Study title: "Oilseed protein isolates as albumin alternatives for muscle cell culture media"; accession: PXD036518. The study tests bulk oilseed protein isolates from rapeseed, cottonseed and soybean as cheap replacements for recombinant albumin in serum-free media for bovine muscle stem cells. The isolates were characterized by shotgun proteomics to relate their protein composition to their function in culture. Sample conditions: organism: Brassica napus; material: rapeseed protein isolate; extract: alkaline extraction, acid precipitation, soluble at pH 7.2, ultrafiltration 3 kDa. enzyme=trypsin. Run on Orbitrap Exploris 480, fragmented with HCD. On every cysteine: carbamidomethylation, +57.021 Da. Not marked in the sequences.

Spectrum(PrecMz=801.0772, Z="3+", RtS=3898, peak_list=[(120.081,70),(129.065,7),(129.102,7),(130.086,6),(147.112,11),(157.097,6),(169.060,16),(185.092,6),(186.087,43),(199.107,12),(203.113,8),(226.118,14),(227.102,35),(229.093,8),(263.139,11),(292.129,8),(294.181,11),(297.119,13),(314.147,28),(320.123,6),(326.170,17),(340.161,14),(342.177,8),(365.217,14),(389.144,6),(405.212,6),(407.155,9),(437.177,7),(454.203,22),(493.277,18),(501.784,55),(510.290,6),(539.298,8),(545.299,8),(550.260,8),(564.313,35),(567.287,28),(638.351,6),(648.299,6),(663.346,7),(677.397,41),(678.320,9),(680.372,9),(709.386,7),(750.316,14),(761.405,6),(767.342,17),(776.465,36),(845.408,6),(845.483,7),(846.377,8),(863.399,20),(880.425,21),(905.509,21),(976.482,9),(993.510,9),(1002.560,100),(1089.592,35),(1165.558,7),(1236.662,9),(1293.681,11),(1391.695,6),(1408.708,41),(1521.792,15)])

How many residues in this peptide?
Length: 22 residues.

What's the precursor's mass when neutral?
It comes to 2400.210 Da, via (m/z − 1.00728) × 3.

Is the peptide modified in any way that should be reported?
Yes. To report: deamidation on N10.

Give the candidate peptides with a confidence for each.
{"GQQPQNNILN(+0.98)GFSPEVLAQAFK": "very strong"}

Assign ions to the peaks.
1002.560 = y9 | 120.081 = immonium F | 501.784 = y9++ | 186.087 = b2 | 677.397 = y6 | 1408.708 = y13 | 776.465 = y7 | 227.102 = int PE | 1089.592 = y10 | 564.313 = y5 | 314.147 = b3 | 567.287 = int PQNNI | 454.203 = int PQNN | 905.509 = y8 | 880.425 = b8 | 863.399 = b8-NH3 | 493.277 = y4 | 326.170 = int PEV | 767.342 = b7 | 169.060 = b2-NH3 | 1521.792 = y14 | 226.118 = int QP | 750.316 = b7-NH3 | 340.161 = int PQN | 365.217 = y3 | 297.119 = b3-NH3 | 199.107 = int PE-CO | 294.181 = y2 | 1293.681 = y12 | 147.112 = y1 | 993.510 = b9 | 1236.662 = y11 | 407.155 = int N(+0.98)GFS | 680.372 = int PQNNIL | 976.482 = b9-NH3 | 229.093 = int NN | 545.299 = y10++ | 292.129 = int GFS | 342.177 = int NNI | 1165.558 = b11 | 129.102 = y1-H2O | 130.086 = y1-NH3 | 320.123 = int N(+0.98)GF | 638.351 = int PEVLAQ | 761.405 = y14++ | 185.092 = int SP | 510.290 = int PEVLA | 157.097 = int SP-CO

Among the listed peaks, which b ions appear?
b2, b3, b7, b8, b9 and b11.

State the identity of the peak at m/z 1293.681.
The m/z 1293.681 peak is y12, meaning the last 12 residues (GFSPEVLAQAFK), charge 1+.